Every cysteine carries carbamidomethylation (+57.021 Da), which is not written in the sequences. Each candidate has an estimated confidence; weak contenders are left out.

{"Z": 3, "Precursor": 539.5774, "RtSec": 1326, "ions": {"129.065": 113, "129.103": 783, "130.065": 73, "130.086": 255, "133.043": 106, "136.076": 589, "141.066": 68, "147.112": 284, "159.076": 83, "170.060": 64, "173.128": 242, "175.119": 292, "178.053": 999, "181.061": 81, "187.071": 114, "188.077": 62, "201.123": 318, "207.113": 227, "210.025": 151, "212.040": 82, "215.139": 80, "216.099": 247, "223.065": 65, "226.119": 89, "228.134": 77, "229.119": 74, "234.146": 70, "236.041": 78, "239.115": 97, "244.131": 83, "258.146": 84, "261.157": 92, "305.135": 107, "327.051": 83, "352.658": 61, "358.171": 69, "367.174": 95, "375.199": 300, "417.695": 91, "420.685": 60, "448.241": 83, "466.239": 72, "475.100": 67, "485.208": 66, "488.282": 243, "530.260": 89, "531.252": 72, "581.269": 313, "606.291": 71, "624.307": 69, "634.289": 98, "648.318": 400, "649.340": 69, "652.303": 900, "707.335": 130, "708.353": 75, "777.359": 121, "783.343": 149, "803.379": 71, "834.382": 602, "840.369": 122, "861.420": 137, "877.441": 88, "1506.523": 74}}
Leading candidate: HTQVDAMGECLNNK
Probability correct: 99%
PTMs: only the fixed ones
Molecular formula: C64H105N21O24S2
Precursor error: +1.3 ppm
Bonds covered: 12 of 13
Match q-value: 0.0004
Protein: Fucosyltransferase (fut10, Q54L56)
Residues the ladder does not order: H1-T2
Fragment assignments:
- y1-H2O+, 129.10
- y1-NH3+, 130.09
- C(cam) immonium, 133.04
- y1+, 147.11
- int. DA-CO, 159.08
- int. DA, 187.07
- int. QV, 228.13
- b2+, 239.12
- y2-NH3+, 244.13
- y2+, 261.16
- y3-NH3+, 358.17
- b3+, 367.17
- y3+, 375.20
- y7++, 417.70
- b8++, 420.69
- b4+, 466.24
- b9++, 485.21
- y4+, 488.28
- b5+, 581.27
- a6+, 624.31
- b6-H2O+, 634.29
- y5+, 648.32
- b6+, 652.30
- y6+, 777.36
- b7+, 783.34
- y7+, 834.38
- b8+, 840.37

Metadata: Organism of origin: Dictyostelium discoideum. O-fucosylated proteins of Dictyostelium discoideum slugs were captured by immunoprecipitation with anti-O-Ser-fucose antibodies. Wild-type AX3 was compared with a spy knockout lacking the O-fucosyltransferase, using three biological replicates with three technical replicates each. The sample: strain: AX3; genotype: wild type; treatment: immunoprecipitation with anti-O-Ser-fucose antibody; extract: anti-FOS immunoprecipitate. Proteins were subjected to digestion with trypsin. The mass spectrometer used was Q Exactive Plus, with HCD as the fragmentation method.